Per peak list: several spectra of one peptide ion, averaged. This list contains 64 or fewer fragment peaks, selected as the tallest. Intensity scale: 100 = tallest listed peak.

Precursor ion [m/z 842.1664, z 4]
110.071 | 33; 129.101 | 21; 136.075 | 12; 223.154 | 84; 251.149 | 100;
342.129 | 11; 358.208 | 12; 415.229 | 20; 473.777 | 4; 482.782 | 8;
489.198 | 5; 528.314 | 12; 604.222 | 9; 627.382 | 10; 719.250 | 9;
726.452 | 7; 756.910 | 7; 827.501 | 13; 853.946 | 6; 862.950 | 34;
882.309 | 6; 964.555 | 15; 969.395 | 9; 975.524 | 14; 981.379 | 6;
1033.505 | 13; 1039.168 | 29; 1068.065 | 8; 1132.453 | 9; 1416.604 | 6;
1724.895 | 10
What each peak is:
| m/z | ion |
|---|---|
| 251.149 | b2 |
| 223.154 | a2 |
| 862.950 | y17^2 |
| 110.071 | Imm-H |
| 1039.168 | y29^3 |
| 129.101 | y1-H2O |
| 415.229 | y5 |
| 964.555 | y10 |
| 975.524 | y19^2 |
| 827.501 | y9 |
| 358.208 | y4 |
| 528.314 | y6 |
| 136.075 | Imm-Y |
| 342.129 | int. PDE |
| 1724.895 | y17 |
| 627.382 | y7 |
| 719.250 | int. PDEFDD |
| 1132.453 | b9 |
| 604.222 | int. PDEFD |
| 969.395 | b8 |
| 1068.065 | y21^2 |
| 482.782 | y10^2 |
| 726.452 | y8 |
| 756.910 | y15^2 |
| 1416.604 | b12 |
| 853.946 | y17-H2O^2 |
| 489.198 | int. PDEF |
| 473.777 | y10-H2O^2 |
Peptide: HLPDEFDDYVANPKPN[Deamidated]GYQSIHTVVLGPGGK, 90%
Chemical formula: C152H225N39O48; Calculated monoisotopic mass: 3364.6364 Da; Matched intensity: 95%; Backbone bonds with an ion: 14 of 30; Protein match: GTP pyrophosphokinase (relA, P0AG20); Organism: Escherichia coli; Residues the ladder does not order: H1-L2, P3-D8, A11-N12, P13-K14, P15-N16, G17-I21, P28-K31

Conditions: Species sampled: Escherichia coli. Fragmented by HCD.